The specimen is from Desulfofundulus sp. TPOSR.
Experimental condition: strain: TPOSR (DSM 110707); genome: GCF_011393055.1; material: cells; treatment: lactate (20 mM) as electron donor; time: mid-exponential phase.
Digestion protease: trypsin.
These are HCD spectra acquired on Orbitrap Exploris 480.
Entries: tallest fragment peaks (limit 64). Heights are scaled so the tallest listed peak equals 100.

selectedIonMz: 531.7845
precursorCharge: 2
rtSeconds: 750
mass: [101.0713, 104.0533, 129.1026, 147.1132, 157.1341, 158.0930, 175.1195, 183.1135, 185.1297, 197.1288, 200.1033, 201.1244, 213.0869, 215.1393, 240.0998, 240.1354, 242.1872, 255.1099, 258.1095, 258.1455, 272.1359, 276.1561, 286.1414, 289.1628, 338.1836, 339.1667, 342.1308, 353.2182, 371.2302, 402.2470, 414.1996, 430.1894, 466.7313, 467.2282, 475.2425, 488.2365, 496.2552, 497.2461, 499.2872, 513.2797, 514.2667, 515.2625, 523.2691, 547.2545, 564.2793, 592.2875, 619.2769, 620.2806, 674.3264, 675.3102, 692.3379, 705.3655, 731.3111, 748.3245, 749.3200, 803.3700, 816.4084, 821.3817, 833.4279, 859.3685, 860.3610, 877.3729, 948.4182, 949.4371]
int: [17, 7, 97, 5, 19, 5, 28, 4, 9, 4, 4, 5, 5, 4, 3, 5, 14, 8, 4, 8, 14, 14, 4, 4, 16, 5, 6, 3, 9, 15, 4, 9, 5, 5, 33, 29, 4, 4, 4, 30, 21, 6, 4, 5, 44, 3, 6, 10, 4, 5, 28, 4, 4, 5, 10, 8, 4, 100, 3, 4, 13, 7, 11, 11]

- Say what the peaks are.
  175.1195 y1 +R; 338.1836 y2 +Y; 467.2282 y3 +E; 564.2793 y4 +P; 692.3379 y5 +Q; 821.3817 y6 +E; 475.2425 y7^2 +K; 242.1872 b2 +LK; 371.2302 b3 +E; 499.2872 b4 +Q; 158.0930 y1-NH3; 547.2545 y4-NH3; 674.3264 y5-H2O; 675.3102 y5-NH3; 803.3700 y6-H2O; 466.7313 y7-NH3^2; 353.2182 b3-H2O; 523.2691 parent-NH3^2; 240.0998 internal EQ-H2O; 240.1354 internal KE-H2O; 258.1095 internal EQ; 258.1455 internal KE; 101.0713 imm(Q)

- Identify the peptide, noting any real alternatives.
  LKEQPEYR, 0.99

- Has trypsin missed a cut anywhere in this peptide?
  Count: 1. Location: after K2.

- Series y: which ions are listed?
  y1, y2, y3, y4, y5, y6 and y7.

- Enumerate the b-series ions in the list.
  b2, b3 and b4.